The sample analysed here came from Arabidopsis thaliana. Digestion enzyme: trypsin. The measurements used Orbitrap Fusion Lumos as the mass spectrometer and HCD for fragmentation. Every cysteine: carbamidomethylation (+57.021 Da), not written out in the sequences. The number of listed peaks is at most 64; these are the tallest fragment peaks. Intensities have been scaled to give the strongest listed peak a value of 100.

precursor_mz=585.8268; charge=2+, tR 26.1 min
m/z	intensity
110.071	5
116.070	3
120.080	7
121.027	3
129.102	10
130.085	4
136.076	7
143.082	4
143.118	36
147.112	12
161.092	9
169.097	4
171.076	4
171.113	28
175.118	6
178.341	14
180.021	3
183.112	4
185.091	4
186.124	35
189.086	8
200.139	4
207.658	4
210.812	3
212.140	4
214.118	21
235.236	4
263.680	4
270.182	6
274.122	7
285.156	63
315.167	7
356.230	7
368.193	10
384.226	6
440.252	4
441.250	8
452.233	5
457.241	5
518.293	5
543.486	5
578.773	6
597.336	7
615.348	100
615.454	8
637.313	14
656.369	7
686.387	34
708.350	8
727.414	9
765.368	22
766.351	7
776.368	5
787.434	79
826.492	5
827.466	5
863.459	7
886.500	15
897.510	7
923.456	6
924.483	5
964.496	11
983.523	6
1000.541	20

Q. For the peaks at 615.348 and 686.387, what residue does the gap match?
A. Between the peaks lies a gap of 71.039, matching alanine (A), for which the residue mass is 71.037.

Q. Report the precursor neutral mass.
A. Applying (m/z − 1.00728) × 2 yields 1169.639 Da.

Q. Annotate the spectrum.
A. [(129.102, "y1-H2O"), (130.085, "y1-NH3"), (143.118, "a2"), (147.112, "y1"), (169.097, "internal AP"), (171.113, "b2"), (186.124, "internal VN-CO"), (214.118, "internal VN"), (285.156, "b3"), (315.167, "internal NVT"), (356.230, "a4"), (384.226, "b4"), (518.293, "y6"), (597.336, "y7-H2O"), (615.348, "y7"), (686.387, "y8"), (787.434, "y9"), (886.500, "y10"), (983.523, "y11-NH3"), (1000.541, "y11")]

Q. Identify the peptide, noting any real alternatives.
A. AVNVTAPGGGSLK
Est. probability: 99%
Competing matches: -

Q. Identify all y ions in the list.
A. y1, y6, y7, y8, y9, y10 and y11.

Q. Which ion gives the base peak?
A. That peak, m/z 615.348, is y7: the last 7 residues (PGGGSLK), charge 1+.

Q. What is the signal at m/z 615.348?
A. m/z 615.348 represents y7, namely the last 7 residues (PGGGSLK), charge 1+.

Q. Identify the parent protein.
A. Cold shock protein 1 (CSP1, O65639), residues 71 to 83 (shared; other genes: 4).